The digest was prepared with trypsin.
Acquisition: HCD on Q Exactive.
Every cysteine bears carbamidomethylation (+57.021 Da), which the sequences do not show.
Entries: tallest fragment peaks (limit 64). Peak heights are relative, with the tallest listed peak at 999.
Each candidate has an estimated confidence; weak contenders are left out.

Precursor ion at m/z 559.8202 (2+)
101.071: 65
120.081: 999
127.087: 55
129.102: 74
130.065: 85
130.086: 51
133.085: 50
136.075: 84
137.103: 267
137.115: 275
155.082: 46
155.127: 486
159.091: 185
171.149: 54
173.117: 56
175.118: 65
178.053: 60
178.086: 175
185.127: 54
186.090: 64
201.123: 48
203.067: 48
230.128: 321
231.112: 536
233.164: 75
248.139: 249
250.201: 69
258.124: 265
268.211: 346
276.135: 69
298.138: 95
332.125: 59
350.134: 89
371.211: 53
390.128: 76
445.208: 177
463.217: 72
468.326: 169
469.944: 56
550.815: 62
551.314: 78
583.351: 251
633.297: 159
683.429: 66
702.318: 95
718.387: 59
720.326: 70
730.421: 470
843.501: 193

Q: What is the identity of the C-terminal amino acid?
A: Lysine, symbol K.

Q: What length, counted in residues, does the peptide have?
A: Residues: 9.

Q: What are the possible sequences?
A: QFLFDSILK[Label:13C(6)15N(2)], probability 0.99

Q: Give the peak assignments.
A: 155.127: y1; 268.211: y2; 468.326: y4; 583.351: y5; 730.421: y6; 843.501: y7; 276.135: b2; 137.115: y1-H2O; 250.201: y2-H2O; 258.124: b2-H2O; 371.211: b3-H2O; 633.297: b5-H2O; 101.071: a1; 248.139: a2; 550.815: prec-H2O²⁺; 201.123: internal-SI; 203.067: internal-DS; 332.125: internal-FDS-H2O; 350.134: internal-FDS; 463.217: internal-LFDS; 120.081: imm F; 551.314: prec-H2O²⁺+i